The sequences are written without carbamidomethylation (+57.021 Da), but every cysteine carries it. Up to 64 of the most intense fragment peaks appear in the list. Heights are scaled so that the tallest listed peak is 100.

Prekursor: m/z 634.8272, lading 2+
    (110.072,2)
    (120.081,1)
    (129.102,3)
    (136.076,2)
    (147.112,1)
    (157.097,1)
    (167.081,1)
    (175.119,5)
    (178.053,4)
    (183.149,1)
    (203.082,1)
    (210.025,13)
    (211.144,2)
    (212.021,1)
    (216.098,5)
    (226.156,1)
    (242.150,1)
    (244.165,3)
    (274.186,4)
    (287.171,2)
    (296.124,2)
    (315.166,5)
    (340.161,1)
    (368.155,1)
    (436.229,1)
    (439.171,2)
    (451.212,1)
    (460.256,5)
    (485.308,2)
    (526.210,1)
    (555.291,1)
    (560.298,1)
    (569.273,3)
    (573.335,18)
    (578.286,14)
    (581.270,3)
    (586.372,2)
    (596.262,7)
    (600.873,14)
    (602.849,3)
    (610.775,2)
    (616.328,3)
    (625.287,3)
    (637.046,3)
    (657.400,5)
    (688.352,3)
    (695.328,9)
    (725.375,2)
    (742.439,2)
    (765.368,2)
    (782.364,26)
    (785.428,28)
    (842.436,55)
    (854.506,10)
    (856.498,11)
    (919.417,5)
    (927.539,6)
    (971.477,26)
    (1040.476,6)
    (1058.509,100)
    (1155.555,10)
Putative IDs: {"LPSEGPDLGEVR": 0.99}
Molecular formula: C54H89N15O20
Monoisotopic mass: 1267.6408 Da
Precursor error: -0.8 ppm
Bond coverage: 8 of 11
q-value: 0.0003
Source protein: Uncharacterized protein (CHLRE_16g691327v5, A0A2K3CWA7)
Residues: 339-350
Residues whose order the peaks leave open: G5-D7, G9-E10
Fragment annotation: 175.119 y1, 183.149 a2, 211.144 b2, 274.186 y2, 460.256 y4, 569.273 y11-H2O(2+), 573.335 y5, 578.286 y11(2+), 842.436 y8, 971.477 y9, 1058.509 y10, 1155.555 y11
Apparently also in the isolation window: SGAVVLQQGALPK (2+), giving 147.112 y1, 216.098 b3, 244.165 y2, 315.166 b4, 485.308 y5, 854.506 y8

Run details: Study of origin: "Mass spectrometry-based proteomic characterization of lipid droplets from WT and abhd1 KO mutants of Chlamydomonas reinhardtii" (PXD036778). Material from Chlamydomonas reinhardtii was analysed. The sample: material: isolated lipid droplets; treatment: nitrogen starvation; genotype: abhd1-1 knockout. Proteins were proteolysed with trypsin. Acquired on Q Exactive HF.